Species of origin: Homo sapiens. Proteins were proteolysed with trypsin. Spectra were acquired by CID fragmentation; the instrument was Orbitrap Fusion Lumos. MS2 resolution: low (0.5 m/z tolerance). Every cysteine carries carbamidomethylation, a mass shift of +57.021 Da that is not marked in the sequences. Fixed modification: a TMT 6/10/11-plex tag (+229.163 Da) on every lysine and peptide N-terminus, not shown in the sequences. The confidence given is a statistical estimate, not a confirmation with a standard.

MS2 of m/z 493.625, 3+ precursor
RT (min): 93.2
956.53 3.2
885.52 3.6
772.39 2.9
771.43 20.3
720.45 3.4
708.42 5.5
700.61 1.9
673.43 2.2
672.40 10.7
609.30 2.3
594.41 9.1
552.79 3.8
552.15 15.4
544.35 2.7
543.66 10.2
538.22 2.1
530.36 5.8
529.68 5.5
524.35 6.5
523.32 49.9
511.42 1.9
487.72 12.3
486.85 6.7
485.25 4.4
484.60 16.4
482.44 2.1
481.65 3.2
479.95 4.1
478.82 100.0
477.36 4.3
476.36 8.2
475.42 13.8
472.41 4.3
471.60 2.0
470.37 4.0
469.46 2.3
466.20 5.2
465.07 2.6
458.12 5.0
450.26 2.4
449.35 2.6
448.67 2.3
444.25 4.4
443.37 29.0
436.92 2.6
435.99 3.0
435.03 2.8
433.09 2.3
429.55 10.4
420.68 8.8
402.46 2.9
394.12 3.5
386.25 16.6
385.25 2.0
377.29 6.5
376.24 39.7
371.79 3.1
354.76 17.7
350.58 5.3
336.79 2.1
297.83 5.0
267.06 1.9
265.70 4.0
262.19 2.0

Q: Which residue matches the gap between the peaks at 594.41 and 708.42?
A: The residue mass of asparagine (N) is 114.04, which matches the gap of 114.01.

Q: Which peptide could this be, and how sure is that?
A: IEEAVNAFK
Probability correct: 0.99

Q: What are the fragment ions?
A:
ion	m/z
y4++	354.76
y1	376.24
b5++	386.25
b6++	443.37
b2	472.41
b7++	478.82
precursor-H2O+++	487.72
y2	523.32
y2 isotope	524.35
b8++	552.15
y3	594.41
b4	672.40
b4 isotope	673.43
y4	708.42
b5	771.43
b5 isotope	772.39
b6	885.52
b7	956.53